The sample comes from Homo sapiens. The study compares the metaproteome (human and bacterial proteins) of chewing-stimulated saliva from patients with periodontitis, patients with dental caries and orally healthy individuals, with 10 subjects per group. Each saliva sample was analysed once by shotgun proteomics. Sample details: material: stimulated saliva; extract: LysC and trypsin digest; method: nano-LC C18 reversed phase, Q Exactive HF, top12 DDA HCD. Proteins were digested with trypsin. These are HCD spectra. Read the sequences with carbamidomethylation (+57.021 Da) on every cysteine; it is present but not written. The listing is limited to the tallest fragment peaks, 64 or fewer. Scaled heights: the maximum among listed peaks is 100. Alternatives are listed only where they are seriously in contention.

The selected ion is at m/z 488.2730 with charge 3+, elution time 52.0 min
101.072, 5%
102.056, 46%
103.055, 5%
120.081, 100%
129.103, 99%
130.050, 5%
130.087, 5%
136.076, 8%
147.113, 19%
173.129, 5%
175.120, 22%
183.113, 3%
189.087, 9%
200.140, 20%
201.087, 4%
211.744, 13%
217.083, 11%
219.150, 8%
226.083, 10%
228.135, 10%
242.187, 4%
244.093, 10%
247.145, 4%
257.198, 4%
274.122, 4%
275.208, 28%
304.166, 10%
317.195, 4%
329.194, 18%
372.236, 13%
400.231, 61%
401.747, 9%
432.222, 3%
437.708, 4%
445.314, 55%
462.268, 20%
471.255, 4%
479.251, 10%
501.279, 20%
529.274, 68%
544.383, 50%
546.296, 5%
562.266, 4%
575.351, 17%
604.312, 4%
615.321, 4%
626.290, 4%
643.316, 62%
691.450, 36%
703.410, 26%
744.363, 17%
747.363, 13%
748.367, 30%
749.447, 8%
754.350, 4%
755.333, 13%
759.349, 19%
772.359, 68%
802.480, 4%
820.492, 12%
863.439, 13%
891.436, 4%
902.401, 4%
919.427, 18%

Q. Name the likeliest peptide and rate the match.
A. RTAAENEFVGLKK, probability 0.99

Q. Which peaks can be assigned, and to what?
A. 102.056 (imm E), 120.081 (imm F), 129.103 (y1-H2O), 130.087 (y1-NH3), 147.113 (y1), 201.087 (internal AE), 219.150 (internal FV-CO), 226.083 (internal EN-H2O), 242.187 (internal LK), 244.093 (internal EN), 247.145 (internal FV), 257.198 (y2-H2O), 275.208 (y2), 304.166 (internal FVG), 329.194 (b3), 372.236 (a4), 400.231 (b4), 401.747 (y7-H2O(2+)), 445.314 (y4), 501.279 (a5), 529.274 (b5), 544.383 (y5), 615.321 (a6), 626.290 (b6-NH3), 643.316 (b6), 691.450 (y6), 744.363 (a7), 754.350 (b7-H2O), 755.333 (b7-NH3), 772.359 (b7), 802.480 (y7-H2O), 820.492 (y7), 891.436 (a8), 902.401 (b8-NH3), 919.427 (b8)

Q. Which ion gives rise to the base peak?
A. The peak at m/z 120.081 is imm F: the immonium ion of phenylalanine.

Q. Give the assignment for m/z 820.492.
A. m/z 820.492 corresponds to y7, i.e. the last 7 residues (EFVGLKK), charge 1+.

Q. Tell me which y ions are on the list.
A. y1, y2, y4, y5, y6 and y7.